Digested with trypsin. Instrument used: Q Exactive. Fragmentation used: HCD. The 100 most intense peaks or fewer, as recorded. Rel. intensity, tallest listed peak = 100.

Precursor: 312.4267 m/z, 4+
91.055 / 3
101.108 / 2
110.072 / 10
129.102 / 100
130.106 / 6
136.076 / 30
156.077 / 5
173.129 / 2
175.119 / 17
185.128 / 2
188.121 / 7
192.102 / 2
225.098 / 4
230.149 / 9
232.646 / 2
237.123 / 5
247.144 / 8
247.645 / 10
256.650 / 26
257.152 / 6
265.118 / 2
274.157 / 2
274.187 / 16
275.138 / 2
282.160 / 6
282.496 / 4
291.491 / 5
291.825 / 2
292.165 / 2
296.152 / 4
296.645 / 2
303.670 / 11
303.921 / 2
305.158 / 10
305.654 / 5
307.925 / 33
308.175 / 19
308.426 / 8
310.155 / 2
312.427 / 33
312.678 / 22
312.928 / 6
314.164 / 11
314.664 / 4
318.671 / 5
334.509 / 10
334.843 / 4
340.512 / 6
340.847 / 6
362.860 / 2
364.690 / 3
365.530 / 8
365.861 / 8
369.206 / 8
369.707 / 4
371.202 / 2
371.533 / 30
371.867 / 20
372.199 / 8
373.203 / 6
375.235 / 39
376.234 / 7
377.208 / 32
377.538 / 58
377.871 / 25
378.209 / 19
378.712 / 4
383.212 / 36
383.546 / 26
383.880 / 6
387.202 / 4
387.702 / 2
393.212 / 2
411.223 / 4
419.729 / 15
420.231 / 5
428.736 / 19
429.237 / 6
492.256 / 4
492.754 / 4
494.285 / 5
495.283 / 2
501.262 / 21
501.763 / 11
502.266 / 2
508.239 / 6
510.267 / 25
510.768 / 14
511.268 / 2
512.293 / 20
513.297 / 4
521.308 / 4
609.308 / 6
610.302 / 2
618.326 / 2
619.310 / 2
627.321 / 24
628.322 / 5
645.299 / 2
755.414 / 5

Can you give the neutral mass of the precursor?
Subtract 1.00728 from the m/z and multiply the result by 4: 1245.678 Da.

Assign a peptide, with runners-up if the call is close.
VKYTKDHTVR
Probability correct: 0.99

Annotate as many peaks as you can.
375.24: y3
383.21: y9³⁺
307.93: precursor-H2O⁴⁺
312.43: precursor⁴⁺
136.08: imm(Y)
383.55: y9³⁺ M+1
256.65: y4²⁺
510.27: y8²⁺
627.32: y5
312.68: precursor⁴⁺ M+1
501.26: y8-H2O²⁺
512.29: y4
308.18: precursor-H2O⁴⁺ M+1
428.74: y7²⁺
175.12: y1
274.19: y2
419.73: y7-H2O²⁺
510.77: y8²⁺ M+1
501.76: y8-H2O²⁺ M+1
314.16: y5²⁺
247.65: y4-H2O²⁺
305.16: y5-H2O²⁺
110.07: imm(H)
230.15: TK internal
369.21: y6-H2O²⁺
308.43: precursor-H2O⁴⁺ M+2
188.12: y3²⁺
376.23: y3 M+1
609.31: y5-H2O
340.85: y8³⁺ M+1
257.15: y4²⁺ M+1
340.51: y8³⁺
508.24: YTKD internal
383.88: y9³⁺ M+2
429.24: y7²⁺ M+1
312.93: precursor⁴⁺ M+2
628.32: y5 M+1
755.41: y6
420.23: y7-H2O²⁺ M+1
494.29: y4-H2O
305.65: y5-NH3²⁺
237.12: YT-CO internal
291.49: b7³⁺
513.30: y4 M+1
521.31: KYTK internal
314.66: y5²⁺ M+1
369.71: y6-H2O²⁺ M+1
101.11: imm(K)
265.12: YT internal
511.27: y8²⁺ M+2
502.27: y8-H2O²⁺ M+2
393.21: KYT internal
292.17: KY internal
495.28: y4-H2O M+1
291.83: b7³⁺ M+1

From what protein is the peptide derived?
Transcription intermediary factor 1-beta (TRIM28, Q13263), residues 184 to 193.

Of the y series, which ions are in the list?
y1, y2, y3, y4, y5, y6, y7, y8 and y9.